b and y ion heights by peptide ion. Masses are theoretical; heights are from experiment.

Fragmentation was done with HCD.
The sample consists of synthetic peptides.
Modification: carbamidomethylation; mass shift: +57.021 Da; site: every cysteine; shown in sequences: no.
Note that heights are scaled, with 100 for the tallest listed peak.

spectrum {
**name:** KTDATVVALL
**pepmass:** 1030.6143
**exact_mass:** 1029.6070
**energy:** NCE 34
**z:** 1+
            mz  intensity (%)            ion
       230.150           10.0             b2
       245.186            4.0             y2
       345.177           25.0             b3
       416.214           30.0             b4
       517.262           38.0             b5
       616.330          100.0             b6
       715.398           80.0             b7
       786.436           88.0             b8
       899.520           53.0             b9
}

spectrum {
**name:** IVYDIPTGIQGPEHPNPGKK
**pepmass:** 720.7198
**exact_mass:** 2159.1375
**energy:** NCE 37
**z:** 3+
            mz  intensity (%)            ion
       147.113           12.0             y1
       213.160           99.0             b2
       272.166            4.0         y5(2+)
       275.208           10.0             y2
       332.229            6.0             y3
       376.223            6.0             b3
       429.282           80.0             y4
       491.250           37.0             b4
       502.270            2.0         y9(2+)
       530.780            8.0        y10(2+)
       543.325           10.0             y5
       594.810            5.0        y11(2+)
       640.378           86.0             y6
       651.352            5.0        y12(2+)
       679.862           16.0        y13(2+)
       730.386           17.0        y14(2+)
       760.891            2.0        b14(2+)
       777.437           18.0             y7
       778.913          100.0        y15(2+)
       835.455           10.0        y16(2+)
       892.968            3.0        y17(2+)
       906.479            3.0             y8
       974.500            7.0        y18(2+)
      1003.532           29.0             y9
      1060.553           67.0            y10
      1188.612           15.0            y11
      1301.696            4.0            y12
      1358.718           13.0            y13
      1459.765            8.0            y14
      1556.818           18.0            y15
}

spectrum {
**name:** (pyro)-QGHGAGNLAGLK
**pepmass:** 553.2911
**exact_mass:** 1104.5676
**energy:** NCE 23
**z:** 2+
            mz  intensity (%)            ion
       147.113           41.0             y1
       306.120           73.0             b3
       317.218           32.0             y3
       363.141           51.0             b4
       388.255           17.0             y4
       423.696           16.0        b10(2+)
       434.178           64.0             b5
       469.264           81.0        y10(2+)
       605.243           15.0             b7
       672.404           90.0             y7
       718.327           24.0             b8
       743.441           49.0             y8
       789.364           17.0             b9
       800.462          100.0             y9
       846.385           45.0            b10
       959.469           50.0            b11
}

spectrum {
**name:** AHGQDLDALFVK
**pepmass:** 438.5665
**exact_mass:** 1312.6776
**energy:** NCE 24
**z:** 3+
            mz  intensity (%)            ion
       147.113            9.0             y1
       209.103           12.0             b2
       246.181           12.0             y2
       255.109            7.0         b5(2+)
       266.125            1.0             b3
       311.651            5.0         b6(2+)
       346.703            2.0         y6(2+)
       369.164            4.0         b7(2+)
       393.250           28.0             y3
       394.183            8.0             b4
       404.683            2.0         b8(2+)
       506.334           25.0             y4
       509.210          100.0             b5
       577.371           37.0             y5
       622.294           14.0             b6
       692.398           89.0             y6
       737.321           13.0             b7
       805.482            2.0             y7
       808.358           11.0             b8
       921.442            3.0             b9
}

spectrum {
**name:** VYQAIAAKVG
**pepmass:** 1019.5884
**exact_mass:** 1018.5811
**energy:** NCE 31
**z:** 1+
            mz  intensity (%)            ion
       263.139           10.0             b2
       303.203           19.0             y3
       374.240            9.0             y4
       391.198           54.0             b3
       445.277           19.0             y5
       462.235          100.0             b4
       558.361            6.0             y6
       575.319           41.0             b5
       646.356           47.0             b6
       717.393           24.0             b7
       845.488            7.0             b8
       944.556           60.0             b9
}